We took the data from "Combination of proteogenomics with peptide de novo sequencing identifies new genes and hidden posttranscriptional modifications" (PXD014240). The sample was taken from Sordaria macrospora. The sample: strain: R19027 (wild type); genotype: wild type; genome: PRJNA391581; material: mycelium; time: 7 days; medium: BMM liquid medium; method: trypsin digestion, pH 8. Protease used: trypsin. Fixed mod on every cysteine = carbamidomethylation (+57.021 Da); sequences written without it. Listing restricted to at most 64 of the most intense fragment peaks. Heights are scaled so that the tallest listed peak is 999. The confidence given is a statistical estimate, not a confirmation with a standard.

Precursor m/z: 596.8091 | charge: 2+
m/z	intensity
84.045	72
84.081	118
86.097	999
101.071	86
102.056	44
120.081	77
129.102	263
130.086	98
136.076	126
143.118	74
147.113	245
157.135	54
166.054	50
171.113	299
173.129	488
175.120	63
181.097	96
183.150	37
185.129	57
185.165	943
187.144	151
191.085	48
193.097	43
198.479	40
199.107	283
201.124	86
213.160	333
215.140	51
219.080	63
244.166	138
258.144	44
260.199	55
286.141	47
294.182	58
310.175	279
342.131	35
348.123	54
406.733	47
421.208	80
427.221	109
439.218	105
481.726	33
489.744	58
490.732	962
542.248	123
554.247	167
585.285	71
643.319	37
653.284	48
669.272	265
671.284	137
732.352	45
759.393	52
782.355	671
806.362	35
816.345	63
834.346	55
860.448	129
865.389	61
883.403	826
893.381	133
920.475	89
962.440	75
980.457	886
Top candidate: VLPTLDDEYK
Probability: 0.99
Lower-ranked matches: none
Molecular formula: C54H85N11O19; Calculated monoisotopic mass: 1191.6023 Da; Bonds covered: 8 of 9; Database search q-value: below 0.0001; Neutral mass: 1191.604 Da; Order not fixed by the main ion series: V1-L2
Fragment ions:
84.045	72	immonium E-18
84.081	118	immonium K-17
86.097	999	immonium L/I
101.071	86	?
102.056	44	immonium E
120.081	77	?
129.102	263	y1-18
130.086	98	y1-17
136.076	126	immonium Y
143.118	74	?
147.113	245	y1
157.135	54	?
166.054	50	?
171.113	299	int. PT-28
173.129	488	?
175.120	63	?
181.097	96	int. PT-18
183.150	37	?
185.129	57	?
185.165	943	a2
187.144	151	int. TL-28
191.085	48	?
193.097	43	?
198.479	40	?
199.107	283	int. PT
201.124	86	?
213.160	333	b2
215.140	51	int. TL
219.080	63	?
244.166	138	?
258.144	44	?
260.199	55	?
286.141	47	?
294.182	58	?
310.175	279	y2
342.131	35	?
348.123	54	?
406.733	47	?
421.208	80	y3-18
427.221	109	int. PTLD
439.218	105	y3
481.726	33	y8-18^2+
489.744	58	?
490.732	962	y8^2+
542.248	123	int. PTLDD
554.247	167	y4
585.285	71	?
643.319	37	?
653.284	48	?
669.272	265	y5
671.284	137	int. PTLDDE
732.352	45	?
759.393	52	?
782.355	671	y6
806.362	35	?
816.345	63	?
834.346	55	?
860.448	129	?
865.389	61	y7-18
883.403	826	y7
893.381	133	?
920.475	89	?
962.440	75	y8-18
980.457	886	y8